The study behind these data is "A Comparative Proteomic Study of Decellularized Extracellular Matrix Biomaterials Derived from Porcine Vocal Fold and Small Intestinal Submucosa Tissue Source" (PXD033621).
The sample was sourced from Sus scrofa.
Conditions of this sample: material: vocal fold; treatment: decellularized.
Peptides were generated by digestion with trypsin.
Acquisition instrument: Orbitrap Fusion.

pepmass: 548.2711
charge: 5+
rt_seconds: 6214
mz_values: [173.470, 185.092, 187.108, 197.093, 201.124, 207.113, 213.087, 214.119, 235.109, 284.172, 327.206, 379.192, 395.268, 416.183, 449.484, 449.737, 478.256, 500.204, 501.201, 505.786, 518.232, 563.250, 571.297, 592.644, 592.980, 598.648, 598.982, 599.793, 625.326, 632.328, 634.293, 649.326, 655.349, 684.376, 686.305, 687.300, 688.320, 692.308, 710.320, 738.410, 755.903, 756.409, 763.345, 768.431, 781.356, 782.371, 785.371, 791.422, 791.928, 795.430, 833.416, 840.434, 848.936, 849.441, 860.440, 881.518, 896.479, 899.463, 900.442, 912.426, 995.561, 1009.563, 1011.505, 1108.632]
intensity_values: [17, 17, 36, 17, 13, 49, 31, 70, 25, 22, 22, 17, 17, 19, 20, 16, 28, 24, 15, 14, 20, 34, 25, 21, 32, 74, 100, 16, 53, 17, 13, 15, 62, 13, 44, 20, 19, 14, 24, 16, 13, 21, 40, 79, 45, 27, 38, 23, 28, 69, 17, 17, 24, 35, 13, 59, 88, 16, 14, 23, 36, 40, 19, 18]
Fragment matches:
284.17,y2
416.18,b4
478.26,y4
500.20,internal PDASE
563.25,b5
598.65,y16^3
598.98,y16^3 iso1
625.33,y5
686.31,internal PDASEK[+58.0055]
692.31,b6-18
710.32,b6
738.41,y6
755.90,y13^2
756.41,y13^2 iso1
763.35,b7-18
781.36,b7
791.42,y14^2
791.93,y14^2 iso1
795.43,y7
840.43,y15-17^2
848.94,y15^2
849.44,y15^2 iso1
860.44,y22^3
896.48,y8
912.43,b16-18^2
1009.56,y9
1108.63,y10
Ranked matches:
1. TGQEFFAYPDASEK[+58.0055]VLTGLFGHHK (medium, 70%)